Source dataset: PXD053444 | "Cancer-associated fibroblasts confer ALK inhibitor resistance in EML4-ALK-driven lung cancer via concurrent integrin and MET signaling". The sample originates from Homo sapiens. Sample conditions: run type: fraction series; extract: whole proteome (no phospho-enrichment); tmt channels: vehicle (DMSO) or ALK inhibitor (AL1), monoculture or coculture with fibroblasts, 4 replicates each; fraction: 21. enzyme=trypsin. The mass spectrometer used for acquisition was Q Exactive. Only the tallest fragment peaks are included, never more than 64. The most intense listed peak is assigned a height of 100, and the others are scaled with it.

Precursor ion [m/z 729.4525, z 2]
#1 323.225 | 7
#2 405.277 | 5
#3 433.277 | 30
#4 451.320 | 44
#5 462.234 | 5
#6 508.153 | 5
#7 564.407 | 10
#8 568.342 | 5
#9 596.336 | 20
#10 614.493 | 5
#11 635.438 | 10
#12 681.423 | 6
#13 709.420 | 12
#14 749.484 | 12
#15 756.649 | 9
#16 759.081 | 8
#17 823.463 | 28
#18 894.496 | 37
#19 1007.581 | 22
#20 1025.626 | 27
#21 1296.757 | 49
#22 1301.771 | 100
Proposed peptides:
  (+304.21)-QYINAIK(+304.21)	low, 60%
  (+304.21)-GAYLNALK(+304.21)	very low, 35%
Annotated peaks under the best match: 451.320 [y1]; 564.407 [y2]; 635.438 [y3]; 749.484 [y4]; 1025.626 [y6]; 433.277 [b1]; 596.336 [b2]; 709.420 [b3]; 823.463 [b4]; 894.496 [b5]; 1007.581 [b6]; 405.277 [a1]; 568.342 [a2]; 681.423 [a3]; 462.234 [int YINA]